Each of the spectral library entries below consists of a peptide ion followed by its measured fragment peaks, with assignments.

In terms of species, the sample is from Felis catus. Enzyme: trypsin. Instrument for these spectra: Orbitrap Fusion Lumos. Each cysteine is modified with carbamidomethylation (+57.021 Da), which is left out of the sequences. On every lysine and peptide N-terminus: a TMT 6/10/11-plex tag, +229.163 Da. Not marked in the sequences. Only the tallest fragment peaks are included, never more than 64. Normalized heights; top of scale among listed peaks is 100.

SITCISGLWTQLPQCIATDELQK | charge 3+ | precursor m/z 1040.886
115.09 8
118.52 7
120.08 9
122.33 7
136.08 13
144.99 8
154.53 8
159.09 54 imm W
173.17 9
177.20 11
178.24 50
187.82 9
188.10 8
203.71 9
226.12 36 internal-PQ
230.17 41 whole tag
265.91 9
288.13 17 internal-WT
335.15 11
344.21 11
345.72 11
376.27 28 y1
386.15 30 internal-PQC
408.22 9
430.29 19 b2
437.24 22
465.75 16
499.23 13 internal-LPQC
504.33 22 y2
531.33 13 b3
561.75 10
617.42 17 y3
624.33 21
691.36 42 b4
746.46 25 y4
804.45 31 b5
861.49 30 y5
891.48 30 b6
948.50 77 b7
962.53 31 y6
991.58 24
1033.57 71 y7
1061.58 100 b8
1065.02 12
1146.66 17 y8
1180.54 11
1247.65 12 b9
1295.65 12 y20++
1306.68 15 y9
1531.79 41 y11
1717.40 10
Confidence: very high

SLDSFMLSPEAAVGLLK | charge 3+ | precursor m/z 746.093
102.05 11 imm E
104.05 16 imm M
110.07 8
120.08 39 imm F
133.04 9
136.08 24
159.09 21
175.12 12
178.24 36
201.12 11 internal-LS
227.10 28 internal-PE
229.12 10 internal-LD
230.17 45 whole tag
248.18 15
298.14 33 internal-PEA
356.16 17
369.18 16 internal-PEAA
372.19 11
374.20 10
376.28 100 y1
433.30 9
447.31 12
453.23 8
469.26 8
470.19 8
487.22 30
488.22 38
489.36 46 y2
505.32 20
545.31 17 b3
552.29 10
556.29 10
600.30 8
601.30 8
602.44 14 y3
610.37 8
632.35 10 b4
656.45 11
659.46 81 y4
707.43 75
717.38 10
733.43 16
758.53 13 y5
778.47 22
779.41 47 b5
788.42 34
791.40 8
829.56 8 y6
840.46 17
847.95 11
860.45 13
891.55 10
900.60 8 y7
901.50 19
910.45 52 b6
993.66 8
1000.54 11
1023.54 43 b7
1092.55 23 b8-H2O
1100.52 9
1102.57 13
1110.57 59 b8
1127.71 9
1129.61 12
Confidence: very high

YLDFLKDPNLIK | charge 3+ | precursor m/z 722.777
110.07 14
120.08 15 imm F
136.08 16 imm Y
175.12 9
178.24 28
183.15 8
188.16 7
211.14 12
212.10 6 internal-PN
227.10 5
230.17 76 whole tag
248.18 10
262.87 6
365.24 7 a1
376.27 61 y1
393.23 20 b1
399.67 6
443.72 9
461.34 6
473.33 7
489.36 19 y2
506.32 9 b2
560.46 6
596.67 7
602.44 7 y3
617.82 12
619.88 11 b6++
621.34 39 b3
625.17 6
632.33 8
643.42 8 y7++
677.39 100 b7++
716.49 7 y4
733.45 11 internal-DFLK
745.40 7
768.41 11 b4
773.49 24 y9++
782.94 13 b9++
783.44 18 b9++ iso1
792.44 6
813.54 90 y5
829.47 9
831.01 8 y10++
839.98 10
844.46 6
861.45 6
894.55 7
896.53 10
901.53 7
904.43 8
918.46 9
928.02 8
928.57 7 y6
960.51 12
969.57 12
1004.59 16
1005.10 36
1073.60 26
1124.60 8
1180.66 6
1195.65 7
1197.65 19
1203.35 7
1287.72 8
Confidence: very high